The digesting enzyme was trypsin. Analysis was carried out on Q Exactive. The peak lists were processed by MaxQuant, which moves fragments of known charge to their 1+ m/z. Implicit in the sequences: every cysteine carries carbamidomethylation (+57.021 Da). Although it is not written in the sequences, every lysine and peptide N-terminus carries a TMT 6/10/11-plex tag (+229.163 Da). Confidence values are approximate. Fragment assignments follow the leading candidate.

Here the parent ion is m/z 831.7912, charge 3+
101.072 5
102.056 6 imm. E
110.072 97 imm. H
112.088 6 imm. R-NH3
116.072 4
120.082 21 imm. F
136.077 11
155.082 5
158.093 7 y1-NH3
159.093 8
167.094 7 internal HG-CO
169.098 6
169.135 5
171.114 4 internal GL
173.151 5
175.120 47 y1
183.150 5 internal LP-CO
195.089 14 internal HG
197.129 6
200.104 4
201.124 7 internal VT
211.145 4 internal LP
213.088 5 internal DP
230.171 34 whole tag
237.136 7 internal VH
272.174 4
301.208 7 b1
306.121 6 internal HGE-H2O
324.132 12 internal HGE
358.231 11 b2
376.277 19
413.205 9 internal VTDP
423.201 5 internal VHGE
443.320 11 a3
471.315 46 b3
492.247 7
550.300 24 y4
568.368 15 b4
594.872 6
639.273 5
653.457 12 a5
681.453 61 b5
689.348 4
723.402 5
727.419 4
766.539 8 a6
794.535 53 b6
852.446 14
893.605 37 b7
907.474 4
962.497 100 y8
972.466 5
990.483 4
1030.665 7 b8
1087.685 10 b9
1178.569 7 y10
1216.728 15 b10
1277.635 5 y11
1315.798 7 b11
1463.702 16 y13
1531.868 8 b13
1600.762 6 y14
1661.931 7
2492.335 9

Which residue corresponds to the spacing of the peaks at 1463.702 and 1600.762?
The residue mass of histidine (H) is 137.059, which matches the gap of 137.060.

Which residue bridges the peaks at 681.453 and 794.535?
Observed difference: 113.082. Matching residue: leucine or isoleucine (L/I). Residue mass: 113.084.

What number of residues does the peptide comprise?
21 amino acid residues.

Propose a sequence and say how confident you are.
AGLPLLVHGEVTDPSIDIFDR
Confidence: near certain
Could also be: nothing close